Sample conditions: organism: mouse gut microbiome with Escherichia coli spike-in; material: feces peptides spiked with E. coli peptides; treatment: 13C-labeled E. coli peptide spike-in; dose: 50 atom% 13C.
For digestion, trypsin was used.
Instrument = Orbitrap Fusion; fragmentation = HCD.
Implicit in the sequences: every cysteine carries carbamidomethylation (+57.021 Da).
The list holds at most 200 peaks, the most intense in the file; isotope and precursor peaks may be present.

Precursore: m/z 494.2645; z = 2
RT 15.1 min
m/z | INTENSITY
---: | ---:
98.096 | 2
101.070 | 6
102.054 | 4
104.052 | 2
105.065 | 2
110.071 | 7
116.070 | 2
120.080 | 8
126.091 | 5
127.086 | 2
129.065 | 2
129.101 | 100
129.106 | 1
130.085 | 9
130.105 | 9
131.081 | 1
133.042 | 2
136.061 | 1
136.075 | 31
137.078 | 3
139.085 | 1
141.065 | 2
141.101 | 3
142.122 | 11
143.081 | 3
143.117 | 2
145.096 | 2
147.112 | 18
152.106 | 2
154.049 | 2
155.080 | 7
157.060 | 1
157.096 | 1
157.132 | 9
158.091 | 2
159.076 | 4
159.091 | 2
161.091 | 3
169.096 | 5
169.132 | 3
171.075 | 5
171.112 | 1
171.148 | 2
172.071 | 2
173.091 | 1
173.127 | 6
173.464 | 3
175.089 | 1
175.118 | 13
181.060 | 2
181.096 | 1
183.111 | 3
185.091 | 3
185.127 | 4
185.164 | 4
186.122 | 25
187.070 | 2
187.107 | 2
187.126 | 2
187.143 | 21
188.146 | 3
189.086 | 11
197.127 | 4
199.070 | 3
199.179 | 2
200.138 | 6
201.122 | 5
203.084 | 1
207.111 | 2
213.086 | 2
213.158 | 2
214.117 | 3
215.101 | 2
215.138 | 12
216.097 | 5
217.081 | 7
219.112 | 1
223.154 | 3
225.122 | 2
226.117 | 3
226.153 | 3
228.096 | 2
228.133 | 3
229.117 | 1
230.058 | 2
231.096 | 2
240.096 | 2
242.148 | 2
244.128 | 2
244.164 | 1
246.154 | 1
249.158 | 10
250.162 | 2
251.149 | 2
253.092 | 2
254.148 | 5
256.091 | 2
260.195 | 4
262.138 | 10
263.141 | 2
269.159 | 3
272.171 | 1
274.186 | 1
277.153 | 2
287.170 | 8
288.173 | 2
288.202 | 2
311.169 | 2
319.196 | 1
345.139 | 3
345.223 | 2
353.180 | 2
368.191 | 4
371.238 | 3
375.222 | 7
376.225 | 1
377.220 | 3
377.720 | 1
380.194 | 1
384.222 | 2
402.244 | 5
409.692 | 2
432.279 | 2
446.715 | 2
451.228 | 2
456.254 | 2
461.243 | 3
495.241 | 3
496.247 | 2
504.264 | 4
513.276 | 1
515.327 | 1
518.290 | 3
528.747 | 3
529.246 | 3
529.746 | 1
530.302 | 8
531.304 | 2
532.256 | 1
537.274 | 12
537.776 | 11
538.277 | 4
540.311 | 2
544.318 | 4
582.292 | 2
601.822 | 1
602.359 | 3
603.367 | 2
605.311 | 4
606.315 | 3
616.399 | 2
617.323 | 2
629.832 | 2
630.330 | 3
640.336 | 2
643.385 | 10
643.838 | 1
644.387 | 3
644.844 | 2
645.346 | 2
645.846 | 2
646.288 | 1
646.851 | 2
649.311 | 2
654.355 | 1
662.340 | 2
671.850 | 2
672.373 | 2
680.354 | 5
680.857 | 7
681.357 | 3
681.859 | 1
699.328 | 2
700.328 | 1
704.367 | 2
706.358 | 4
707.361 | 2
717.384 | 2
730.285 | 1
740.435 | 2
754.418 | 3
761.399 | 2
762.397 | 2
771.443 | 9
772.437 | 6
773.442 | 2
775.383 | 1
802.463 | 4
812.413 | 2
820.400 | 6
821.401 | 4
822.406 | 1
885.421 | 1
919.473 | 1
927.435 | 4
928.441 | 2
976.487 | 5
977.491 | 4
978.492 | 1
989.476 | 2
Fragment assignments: y1 (175.118) | y2 (288.202) | y3 (345.223) | y5 (530.302) | y6 (643.385) | b2 (216.097) | b3 (345.139) | y1-NH3 (158.091) | y4-NH3 (456.254) | y5-NH3 (513.276) | y7-H2O (754.418) | b2-NH3 (199.070) | imm Q (101.070) | imm E (102.054) | y5 M+1 (531.304) | y6 M+1 (644.387)
Ranking:
  TNELGQGLR: 75%
Measured neutral mass: 986.514 Da